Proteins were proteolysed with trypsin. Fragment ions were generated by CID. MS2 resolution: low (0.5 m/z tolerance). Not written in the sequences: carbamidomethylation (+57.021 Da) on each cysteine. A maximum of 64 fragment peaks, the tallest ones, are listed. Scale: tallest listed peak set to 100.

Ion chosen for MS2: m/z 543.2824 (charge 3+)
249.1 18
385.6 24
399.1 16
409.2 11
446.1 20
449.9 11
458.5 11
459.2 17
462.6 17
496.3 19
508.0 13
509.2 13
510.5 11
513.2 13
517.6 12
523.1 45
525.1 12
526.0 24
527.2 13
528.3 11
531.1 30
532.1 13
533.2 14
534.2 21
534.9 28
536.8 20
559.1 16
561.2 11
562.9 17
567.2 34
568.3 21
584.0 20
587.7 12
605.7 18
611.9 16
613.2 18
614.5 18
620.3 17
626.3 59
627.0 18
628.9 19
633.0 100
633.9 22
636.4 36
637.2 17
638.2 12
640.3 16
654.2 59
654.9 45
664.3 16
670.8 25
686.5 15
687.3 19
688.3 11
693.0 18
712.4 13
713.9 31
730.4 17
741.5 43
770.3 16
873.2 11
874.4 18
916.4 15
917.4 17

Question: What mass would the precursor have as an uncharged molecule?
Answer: 1626.825 Da, obtained as 3 × (m/z − 1.00728).

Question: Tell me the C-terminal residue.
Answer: K, that is, lysine.

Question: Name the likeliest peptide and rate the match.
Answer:
* KAGQDLVDAYASYVK [98%]

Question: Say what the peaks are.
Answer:
| m/z | ion |
|---|---|
| 409.2 | y3 |
| 449.9 | b9 2+ or y8-H2O 2+ |
| 496.3 | y4 |
| 567.2 | y5 or b11 2+ |
| 686.5 | y12 2+ |
| 712.4 | b7 or y6-H2O |
| 730.4 | y6 |
| 741.5 | b14 2+ |
| 916.4 | y8 |